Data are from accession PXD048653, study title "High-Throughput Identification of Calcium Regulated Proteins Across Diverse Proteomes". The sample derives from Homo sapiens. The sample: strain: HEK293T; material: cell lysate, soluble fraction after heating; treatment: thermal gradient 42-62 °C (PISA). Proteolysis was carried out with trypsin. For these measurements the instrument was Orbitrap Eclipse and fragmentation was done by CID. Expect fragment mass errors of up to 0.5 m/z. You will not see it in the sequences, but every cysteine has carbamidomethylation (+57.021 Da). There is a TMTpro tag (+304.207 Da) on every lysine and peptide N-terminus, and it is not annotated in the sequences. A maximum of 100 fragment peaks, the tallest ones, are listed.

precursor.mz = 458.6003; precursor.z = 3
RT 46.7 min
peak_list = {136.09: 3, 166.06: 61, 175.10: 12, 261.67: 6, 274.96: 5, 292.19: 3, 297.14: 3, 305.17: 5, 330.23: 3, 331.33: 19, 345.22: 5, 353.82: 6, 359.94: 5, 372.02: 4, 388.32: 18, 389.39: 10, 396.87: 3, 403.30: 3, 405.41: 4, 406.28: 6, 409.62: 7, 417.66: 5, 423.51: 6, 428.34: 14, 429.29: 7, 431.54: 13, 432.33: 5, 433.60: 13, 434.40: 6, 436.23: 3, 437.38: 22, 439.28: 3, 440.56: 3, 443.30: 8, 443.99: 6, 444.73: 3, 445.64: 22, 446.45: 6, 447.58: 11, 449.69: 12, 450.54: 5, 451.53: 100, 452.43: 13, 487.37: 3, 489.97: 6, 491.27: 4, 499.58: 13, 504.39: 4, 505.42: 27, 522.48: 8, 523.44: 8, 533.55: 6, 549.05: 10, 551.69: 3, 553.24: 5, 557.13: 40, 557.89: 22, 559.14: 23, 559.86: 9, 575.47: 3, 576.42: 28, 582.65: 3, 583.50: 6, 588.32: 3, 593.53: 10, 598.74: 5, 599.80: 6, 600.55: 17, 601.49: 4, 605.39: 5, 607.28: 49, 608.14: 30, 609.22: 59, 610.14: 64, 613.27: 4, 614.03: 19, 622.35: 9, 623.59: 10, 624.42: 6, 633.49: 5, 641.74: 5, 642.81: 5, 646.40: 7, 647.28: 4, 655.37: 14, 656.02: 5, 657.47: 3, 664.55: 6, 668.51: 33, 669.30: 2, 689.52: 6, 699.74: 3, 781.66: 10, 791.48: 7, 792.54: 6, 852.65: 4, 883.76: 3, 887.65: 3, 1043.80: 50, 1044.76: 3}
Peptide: TVYLFDRR (prob. 99%)
Mods: only the fixed ones
Chemical formula: C57[13C]7H101N15[15N]2O16
Calculated mass: 1372.7788 Da
Matched intensity: 25%
Cleavages seen: 6 of 7
Residues the ladder does not order: F5-D6
What each peak is: 136.09 imm. Y, 166.06 y2^2, 175.10 y1, 331.33 y2, 353.82 y5^2, 406.28 b1, 428.34 y3-H2O, 505.42 b2, 576.42 y4-NH3, 593.53 y4, 600.55 b7^2, 668.51 b3, 781.66 b4, 1043.80 b6, 1044.76 b6 M+1